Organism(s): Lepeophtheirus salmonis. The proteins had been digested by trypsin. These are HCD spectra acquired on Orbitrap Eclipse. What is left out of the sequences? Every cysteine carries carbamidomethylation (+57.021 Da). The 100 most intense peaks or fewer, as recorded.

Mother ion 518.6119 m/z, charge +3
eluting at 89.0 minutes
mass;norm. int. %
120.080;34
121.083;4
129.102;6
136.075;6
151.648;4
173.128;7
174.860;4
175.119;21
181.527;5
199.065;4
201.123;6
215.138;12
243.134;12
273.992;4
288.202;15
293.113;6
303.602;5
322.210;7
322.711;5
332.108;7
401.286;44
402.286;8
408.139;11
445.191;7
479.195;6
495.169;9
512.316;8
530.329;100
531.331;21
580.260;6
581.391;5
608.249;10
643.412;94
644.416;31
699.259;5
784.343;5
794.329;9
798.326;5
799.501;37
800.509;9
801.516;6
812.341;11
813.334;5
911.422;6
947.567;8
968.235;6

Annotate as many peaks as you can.
530.329	y(4)+
643.412	y(5)+
401.286	y(3)+
799.501	y(7)+
120.080	Imm-F
644.416	y(5)+ M+1
531.331	y(4)+ M+1
175.119	y(1)+
288.202	y(2)+
243.134	LE internal
215.138	LE-CO internal
812.341	b(7)+
408.139	DEY internal
608.249	b(5)+
495.169	SDEY internal
800.509	y(7)+ M+1
794.329	b(7)-H2O+
402.286	y(3)+ M+1
512.316	y(4)-H2O+
173.128	a(2)+
322.210	y(5)++
332.108	SDE internal
445.191	b(4)+
136.075	Imm-Y
293.113	EY internal
801.516	y(7)+ M+2
580.260	a(5)+
201.123	b(2)+
322.711	y(5)++ M+1
121.083	Imm-F M+1

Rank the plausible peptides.
#1 LSDEYFGVLEILR, secure, 99%

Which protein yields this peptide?
SVH1 (LSAA_10003, A0A7R8CX41), residues 755 to 767 (not unique: other genes encoding it, 1).